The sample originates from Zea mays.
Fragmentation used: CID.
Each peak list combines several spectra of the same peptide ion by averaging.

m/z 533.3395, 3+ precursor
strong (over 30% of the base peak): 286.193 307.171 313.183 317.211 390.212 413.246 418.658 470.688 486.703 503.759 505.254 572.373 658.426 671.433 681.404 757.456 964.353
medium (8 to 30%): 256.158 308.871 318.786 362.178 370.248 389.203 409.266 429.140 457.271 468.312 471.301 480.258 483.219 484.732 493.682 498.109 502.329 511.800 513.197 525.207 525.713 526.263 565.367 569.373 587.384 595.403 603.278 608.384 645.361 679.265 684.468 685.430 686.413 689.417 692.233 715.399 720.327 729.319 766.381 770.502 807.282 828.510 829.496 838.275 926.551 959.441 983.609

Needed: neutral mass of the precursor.
1596.997 Da, where the mass equals 3 times (m/z − 1.00728).

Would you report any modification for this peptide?
None.

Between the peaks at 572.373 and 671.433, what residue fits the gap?
The peaks are 99.060 apart, matching valine (V) with residue mass 99.068.

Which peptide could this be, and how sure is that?
ALLGLFAAAVVAIAVAK, 99%

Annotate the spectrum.
671.43 y7, 572.37 y6, 757.46 b8, 313.18 int. AAAV, 658.43 a7, 317.21 y3, 770.50 y8, 983.61 y11, 468.31 b5, 256.16 int. AIA, 686.41 b7

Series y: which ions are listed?
y3, y6, y7, y8 and y11.

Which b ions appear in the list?
b5, b7 and b8.

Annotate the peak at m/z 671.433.
The identity of the m/z 671.433 peak is y7: the last 7 residues (VAIAVAK), charge 1+.